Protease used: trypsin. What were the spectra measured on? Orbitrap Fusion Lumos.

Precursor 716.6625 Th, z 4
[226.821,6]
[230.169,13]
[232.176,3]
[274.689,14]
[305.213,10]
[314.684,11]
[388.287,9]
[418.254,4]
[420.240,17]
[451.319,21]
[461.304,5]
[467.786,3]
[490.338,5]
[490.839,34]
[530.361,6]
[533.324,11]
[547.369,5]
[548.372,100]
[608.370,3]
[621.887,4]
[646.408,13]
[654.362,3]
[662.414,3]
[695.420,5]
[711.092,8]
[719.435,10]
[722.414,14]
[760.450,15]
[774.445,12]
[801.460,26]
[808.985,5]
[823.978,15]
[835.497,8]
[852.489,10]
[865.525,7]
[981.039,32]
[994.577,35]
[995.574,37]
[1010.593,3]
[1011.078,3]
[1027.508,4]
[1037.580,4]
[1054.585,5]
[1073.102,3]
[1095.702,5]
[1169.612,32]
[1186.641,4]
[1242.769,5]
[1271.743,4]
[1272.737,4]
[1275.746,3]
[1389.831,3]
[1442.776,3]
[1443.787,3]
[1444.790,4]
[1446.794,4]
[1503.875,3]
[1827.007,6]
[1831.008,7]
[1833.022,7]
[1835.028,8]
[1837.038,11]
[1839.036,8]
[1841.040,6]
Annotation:
m/z 451.319: y1 +K(tmtpro)
m/z 548.372: y2 +P
m/z 274.689: y2(2+)
m/z 662.414: y3 +N
m/z 719.435: y4 +G
m/z 461.304: b2 +(tmtpro)-GV
m/z 608.370: b3 +F
m/z 722.414: b4 +N
m/z 835.497: b5 +L
m/z 774.445: b12(2+)
m/z 823.978: b13(2+) +V
m/z 852.489: b14(2+) +G
m/z 981.039: b16(2+) +QE
m/z 1037.580: b17(2+) +L
m/z 1073.102: b18(2+) +A
m/z 530.361: y2-18
m/z 1242.769: b9-18
m/z 621.887: b9-18(2+)
m/z 305.213: cleaved tag
Sequences that fit:
  (tmtpro)-GVFNLVLGRGETVGQELAGNPK(tmtpro): 99%
PTMs: a TMTpro tag on the N-terminus and a TMTpro tag on K22
Chemical formula: C115[13C]14H213N31[15N]4O37
Monoisotopic mass: 2862.6213 Da
Error: -0.1 ppm
Neutral mass: 2862.621 Da
Residues the ladder does not order: G1-V2, V6-T12, Q15-E16
Another precursor seems to contribute: (tmtpro)-DLLNFFDK(tmtpro)PK(tmtpro) [z=3] - b2 533.324, b3 646.408, b4 760.450, b6 1054.585, y4 1095.702, b7 1169.612, y6 1389.831, y7 1503.875